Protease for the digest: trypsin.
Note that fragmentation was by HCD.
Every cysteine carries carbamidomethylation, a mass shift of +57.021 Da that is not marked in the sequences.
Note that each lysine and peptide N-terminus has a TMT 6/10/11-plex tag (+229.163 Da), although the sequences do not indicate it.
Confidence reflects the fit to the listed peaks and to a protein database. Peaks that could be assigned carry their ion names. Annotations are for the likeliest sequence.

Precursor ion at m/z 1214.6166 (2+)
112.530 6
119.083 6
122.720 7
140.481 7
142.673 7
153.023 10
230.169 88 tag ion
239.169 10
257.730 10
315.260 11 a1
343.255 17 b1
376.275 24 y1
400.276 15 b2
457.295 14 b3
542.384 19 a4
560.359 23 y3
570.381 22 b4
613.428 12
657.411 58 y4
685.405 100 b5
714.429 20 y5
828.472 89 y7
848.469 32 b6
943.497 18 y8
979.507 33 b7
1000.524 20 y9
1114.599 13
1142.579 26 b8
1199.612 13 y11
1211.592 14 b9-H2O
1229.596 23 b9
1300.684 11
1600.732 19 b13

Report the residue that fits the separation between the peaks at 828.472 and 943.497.
A gap of 115.025 fits asparagine (N) with deamidation, residue mass 115.027.

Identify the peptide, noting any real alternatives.
LGGLDYMYSAQGN[Deamidated]GGGPPSK
Confidence: 0.99
Alternative assignments: none

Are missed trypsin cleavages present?
Missed cleavages: none.

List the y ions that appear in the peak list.
y1, y3, y4, y5, y7, y8, y9 and y11.

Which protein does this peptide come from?
N-terminal kinase-like protein (Scyl1, Q9EQC5, Mus musculus), residues 157 to 176.